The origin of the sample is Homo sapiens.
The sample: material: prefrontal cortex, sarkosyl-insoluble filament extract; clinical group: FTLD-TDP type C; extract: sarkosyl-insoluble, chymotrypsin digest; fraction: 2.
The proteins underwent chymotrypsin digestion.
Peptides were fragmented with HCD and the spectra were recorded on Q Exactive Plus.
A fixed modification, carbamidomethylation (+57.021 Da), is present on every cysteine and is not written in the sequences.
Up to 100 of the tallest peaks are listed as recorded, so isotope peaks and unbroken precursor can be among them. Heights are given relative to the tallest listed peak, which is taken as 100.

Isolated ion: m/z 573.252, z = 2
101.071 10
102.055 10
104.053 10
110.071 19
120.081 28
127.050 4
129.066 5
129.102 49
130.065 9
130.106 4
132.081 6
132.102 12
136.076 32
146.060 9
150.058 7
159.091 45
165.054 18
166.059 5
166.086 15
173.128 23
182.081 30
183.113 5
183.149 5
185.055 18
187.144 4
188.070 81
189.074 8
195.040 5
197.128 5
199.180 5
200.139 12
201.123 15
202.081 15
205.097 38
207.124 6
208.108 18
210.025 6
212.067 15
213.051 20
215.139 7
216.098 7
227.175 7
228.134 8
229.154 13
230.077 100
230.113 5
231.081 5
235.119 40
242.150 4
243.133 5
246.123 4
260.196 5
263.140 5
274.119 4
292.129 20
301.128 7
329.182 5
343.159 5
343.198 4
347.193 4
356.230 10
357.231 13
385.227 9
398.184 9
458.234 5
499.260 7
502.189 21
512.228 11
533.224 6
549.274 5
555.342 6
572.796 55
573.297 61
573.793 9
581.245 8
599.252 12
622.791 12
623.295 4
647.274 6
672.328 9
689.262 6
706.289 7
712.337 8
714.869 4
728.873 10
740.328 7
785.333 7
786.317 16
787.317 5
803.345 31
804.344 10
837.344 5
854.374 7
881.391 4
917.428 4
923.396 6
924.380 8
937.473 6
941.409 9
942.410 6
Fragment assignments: 205.10 = y1+ +W, 292.13 = y2+ +S, 706.29 = y5+ +HYN, 803.35 = y6+ +P, 230.08 = b2+ +DN, 343.16 = b3+ +L, 740.33 = b6+ +PHY, 854.37 = b7+ +N, 941.41 = b8+ +S, 274.12 = y2-H2O+, 689.26 = y5-NH3+, 785.33 = y6-H2O+, 786.32 = y6-NH3+, 212.07 = b2-H2O+, 213.05 = b2-NH3+, 837.34 = b7-NH3+, 923.40 = b8-H2O+, 924.38 = b8-NH3+, 202.08 = a2+, 712.34 = a6+, 398.18 = int PHY, 512.23 = int PHYN, 599.25 = int PHYNS, 110.07 = Imm-H, 136.08 = Imm-Y, 159.09 = Imm-W, 231.08 = b2+ 13C, 787.32 = y6-NH3+ 13C, 804.34 = y6+ 13C, 942.41 = b8+ 13C
Possible peptides:
1) DNLPHYNSW 99%
Monoisotopic mass: 1144.4938 Da; Matched intensity: 36%; Backbone bonds with an ion: 6 of 8; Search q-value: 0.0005; Protein match: Sphingolipid delta(4)-desaturase DES1 (DEGS1, O15121); Organism: Homo sapiens; Measured neutral mass: 1144.489 Da